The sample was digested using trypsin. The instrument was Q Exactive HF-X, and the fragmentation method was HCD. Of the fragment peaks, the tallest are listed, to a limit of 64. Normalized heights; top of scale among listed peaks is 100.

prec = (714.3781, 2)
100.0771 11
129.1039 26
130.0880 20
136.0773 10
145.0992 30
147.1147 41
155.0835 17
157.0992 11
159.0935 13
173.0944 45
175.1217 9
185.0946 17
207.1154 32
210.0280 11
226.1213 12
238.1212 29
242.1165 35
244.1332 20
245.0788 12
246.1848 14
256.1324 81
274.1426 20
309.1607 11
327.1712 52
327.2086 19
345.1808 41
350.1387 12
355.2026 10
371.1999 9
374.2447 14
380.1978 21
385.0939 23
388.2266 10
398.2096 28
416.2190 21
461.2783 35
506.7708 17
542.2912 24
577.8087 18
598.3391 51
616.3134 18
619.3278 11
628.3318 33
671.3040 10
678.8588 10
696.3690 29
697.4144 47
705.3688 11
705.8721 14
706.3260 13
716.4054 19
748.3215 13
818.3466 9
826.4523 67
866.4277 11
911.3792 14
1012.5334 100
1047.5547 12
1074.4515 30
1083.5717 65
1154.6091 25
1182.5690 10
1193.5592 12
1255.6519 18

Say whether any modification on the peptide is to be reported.
No, there is none to report.

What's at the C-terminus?
K, that is, lysine.

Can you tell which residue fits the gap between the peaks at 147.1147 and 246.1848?
With a residue mass of 99.0684, valine (V) matches the gap of 99.0701.

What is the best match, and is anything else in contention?
#1 ATTAAWEVHSGAVK | high

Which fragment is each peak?
* 1012.5334 = y9
* 256.1324 = b3-H2O
* 826.4523 = y8
* 1083.5717 = y10
* 327.1712 = b4-H2O
* 598.3391 = y6
* 697.4144 = y7
* 173.0944 = b2
* 345.1808 = b4
* 147.1147 = y1
* 461.2783 = y5
* 628.3318 = y12++
* 145.0992 = a2
* 398.2096 = b5-H2O
* 129.1039 = y1-H2O
* 1154.6091 = y11
* 542.2912 = y10++
* 416.2190 = b5
* 130.0880 = y1-NH3
* 244.1332 = TAA internal
* 274.1426 = b3
* 577.8087 = y11++
* 1255.6519 = y12
* 506.7708 = y9++
* 155.0835 = b2-H2O
* 246.1848 = y2
* 705.8721 = p-H2O++ isotope
* 374.2447 = y4
* 159.0935 = imm W
* 226.1213 = TAA-H2O internal
* 705.3688 = p-H2O++
* 619.3278 = y12-H2O++
* 678.8588 = y13++
* 388.2266 = a5
* 1182.5690 = b12

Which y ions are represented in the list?
y1, y2, y4, y5, y6, y7, y8, y9, y10, y11, y12 and y13.

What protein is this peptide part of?
DUF4097 family beta strand repeat protein (KII88_04085, A0AB35FYN7, Leuconostoc gelidum), residues 296 to 309; the same sequence is also encoded elsewhere (other genes: 2).

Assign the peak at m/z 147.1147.
mz=147.1147; ion=y1; description=the last residue (K), charge 1+